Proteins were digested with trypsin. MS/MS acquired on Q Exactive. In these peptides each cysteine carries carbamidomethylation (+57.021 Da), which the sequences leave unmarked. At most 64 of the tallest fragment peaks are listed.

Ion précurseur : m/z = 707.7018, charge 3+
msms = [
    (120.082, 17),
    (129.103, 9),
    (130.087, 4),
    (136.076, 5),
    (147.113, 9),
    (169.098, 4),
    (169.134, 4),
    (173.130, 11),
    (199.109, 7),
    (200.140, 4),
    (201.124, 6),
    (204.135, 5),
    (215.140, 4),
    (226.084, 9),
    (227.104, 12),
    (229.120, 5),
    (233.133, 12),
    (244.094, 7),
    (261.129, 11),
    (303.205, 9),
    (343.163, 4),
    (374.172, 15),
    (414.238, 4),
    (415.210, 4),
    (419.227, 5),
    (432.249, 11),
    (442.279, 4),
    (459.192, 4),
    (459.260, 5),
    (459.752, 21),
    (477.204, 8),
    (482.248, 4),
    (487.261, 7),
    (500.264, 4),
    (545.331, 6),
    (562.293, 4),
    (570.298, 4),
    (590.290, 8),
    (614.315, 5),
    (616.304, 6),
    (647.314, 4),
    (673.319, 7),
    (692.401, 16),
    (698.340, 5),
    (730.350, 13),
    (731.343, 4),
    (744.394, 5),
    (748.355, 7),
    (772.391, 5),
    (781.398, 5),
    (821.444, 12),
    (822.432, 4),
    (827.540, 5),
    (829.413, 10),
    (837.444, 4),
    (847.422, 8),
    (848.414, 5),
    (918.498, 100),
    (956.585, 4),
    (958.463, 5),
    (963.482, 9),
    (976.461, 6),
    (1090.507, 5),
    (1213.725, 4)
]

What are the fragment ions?
147.113 (y1+), 303.205 (y3+), 432.249 (y4+), 545.331 (y5+), 692.401 (y6+), 821.444 (y7+), 918.498 (y8+), 459.752 (y8++), 261.129 (b2+), 477.204 (b4+), 590.290 (b5+), 647.314 (b6+), 748.355 (b7+), 847.422 (b8+), 976.461 (b9+), 1090.507 (b10+), 129.103 (y1-H2O+), 130.087 (y1-NH3+), 414.238 (y4-H2O+), 459.192 (b4-H2O+), 730.350 (b7-H2O+), 829.413 (b8-H2O+), 958.463 (b9-H2O+), 233.133 (a2+), 562.293 (a5+), 173.130 (LS-CO internal), 199.109 (PE-CO internal), 201.124 (LS internal), 226.084 (EN-H2O internal), 227.104 (PE internal), 229.120 (VE internal), 244.094 (EN internal), 343.163 (VEN internal), 374.172 (PEF internal), 487.261 (IPEF internal), 616.304 (PEFIE internal), 673.319 (PEFIEG internal), 120.082 (F immonium)

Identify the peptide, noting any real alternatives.
M[+15.9949]LSEIGTVENIPEFIEGVK
Confidence: secure

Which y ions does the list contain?
y1, y3, y4, y5, y6, y7 and y8.

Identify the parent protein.
Citrate synthase 3, peroxisomal (CSY3, Q9SJH7), residues 329 to 347; it is shared, with other genes numbering 2.

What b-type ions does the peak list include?
b2, b4, b5, b6, b7, b8, b9 and b10.